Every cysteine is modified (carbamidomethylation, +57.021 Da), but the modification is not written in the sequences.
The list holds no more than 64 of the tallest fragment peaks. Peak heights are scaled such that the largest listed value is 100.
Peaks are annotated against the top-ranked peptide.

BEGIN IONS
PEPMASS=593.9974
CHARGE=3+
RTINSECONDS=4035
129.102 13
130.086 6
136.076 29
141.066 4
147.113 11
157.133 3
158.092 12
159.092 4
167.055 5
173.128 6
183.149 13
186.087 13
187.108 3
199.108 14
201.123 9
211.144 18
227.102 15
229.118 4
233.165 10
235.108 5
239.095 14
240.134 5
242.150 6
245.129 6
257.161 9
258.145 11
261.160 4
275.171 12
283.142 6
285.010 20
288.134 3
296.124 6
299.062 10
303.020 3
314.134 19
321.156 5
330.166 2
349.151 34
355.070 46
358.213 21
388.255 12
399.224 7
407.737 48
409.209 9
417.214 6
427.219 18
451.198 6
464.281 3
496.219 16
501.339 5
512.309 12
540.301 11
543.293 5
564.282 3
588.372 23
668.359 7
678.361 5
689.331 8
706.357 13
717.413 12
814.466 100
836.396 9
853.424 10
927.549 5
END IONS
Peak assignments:
y1 +K: 147.113
y2 +Q: 275.171
y3 +L: 388.255
y4 +L: 501.339
y5 +S: 588.372
y6 +E: 717.413
y7 +P: 814.466
y7^2: 407.737
y8 +I: 927.549
y8^2: 464.281
b2 +NA: 186.087
b3 +Y: 349.151
b4 +F: 496.219
b6 +PL: 706.357
b7 +F: 853.424
y1-H2O: 129.102
y1-NH3: 130.086
y2-H2O: 257.161
y2-NH3: 258.145
y7-NH3^2: 399.224
b6-NH3: 689.331
b7-NH3: 836.396
a2: 158.092
a3: 321.156
a6: 678.361
internal SL-CO: 173.128
internal PL-CO: 183.149
internal PE-CO: 199.108
internal SL: 201.123
internal PL: 211.144
internal PE: 227.102
internal LF-CO: 233.165
internal AY: 235.108
internal LQ: 242.150
internal FP: 245.129
internal LF: 261.160
internal PES-H2O: 296.124
internal PES: 314.134
internal ESL: 330.166
internal FPL: 358.213
internal IPES: 427.219
internal PESLL: 540.301
internal PESLLQ: 668.359
Imm-Y: 136.076
Top hit: NAYFPLFIPESLLQK 99%
Mods: none; Cleavages seen: 12 of 14; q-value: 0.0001; From protein: Proline--tRNA ligase (proS, F4LU79); Order taken from the database: N1-A2, P5-L6

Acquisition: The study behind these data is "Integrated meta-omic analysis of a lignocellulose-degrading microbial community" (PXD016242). For digestion, trypsin was used. The peptide ions were fragmented by HCD; the mass spectrometer was Q Exactive.